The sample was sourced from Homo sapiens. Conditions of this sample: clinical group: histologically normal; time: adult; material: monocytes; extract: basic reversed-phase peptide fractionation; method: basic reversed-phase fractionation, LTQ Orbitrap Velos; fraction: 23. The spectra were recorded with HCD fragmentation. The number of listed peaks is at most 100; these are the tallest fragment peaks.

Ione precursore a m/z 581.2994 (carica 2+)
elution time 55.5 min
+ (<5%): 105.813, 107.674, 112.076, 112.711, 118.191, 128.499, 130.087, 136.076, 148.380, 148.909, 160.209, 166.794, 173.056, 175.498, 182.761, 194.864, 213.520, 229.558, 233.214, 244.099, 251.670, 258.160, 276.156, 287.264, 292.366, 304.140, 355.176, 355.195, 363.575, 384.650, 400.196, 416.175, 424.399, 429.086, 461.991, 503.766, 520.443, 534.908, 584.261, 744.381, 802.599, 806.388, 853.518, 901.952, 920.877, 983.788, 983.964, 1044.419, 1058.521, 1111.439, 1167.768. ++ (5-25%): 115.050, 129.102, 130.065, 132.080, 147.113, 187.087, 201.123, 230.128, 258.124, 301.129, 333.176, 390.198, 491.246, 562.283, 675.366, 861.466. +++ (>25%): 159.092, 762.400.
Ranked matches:
1) [+43.0058]-AWVSLATGGEK (near certain)
Elemental formula: C51H80N14O17
Calculated monoisotopic mass: 1160.5826 Da
Mass error: +1.4 ppm
Share of listed intensity explained: 57%
Bond coverage: 10 of 10
Protein: Coatomer subunit epsilon (COPE, O14579)
Residues whose order the peaks leave open: none
Ion assignments:
- 115.050: b1
- 129.102: y1-18
- 130.087: y1-17
- 147.113: y1
- 159.092: imm W
- 201.123: int. SL
- 276.156: y2
- 301.129: b2
- 333.176: y3
- 390.198: y4
- 400.196: b3
- 491.246: y5
- 562.283: y6
- 675.366: y7
- 744.381: y8-18
- 762.400: y8
- 861.466: y9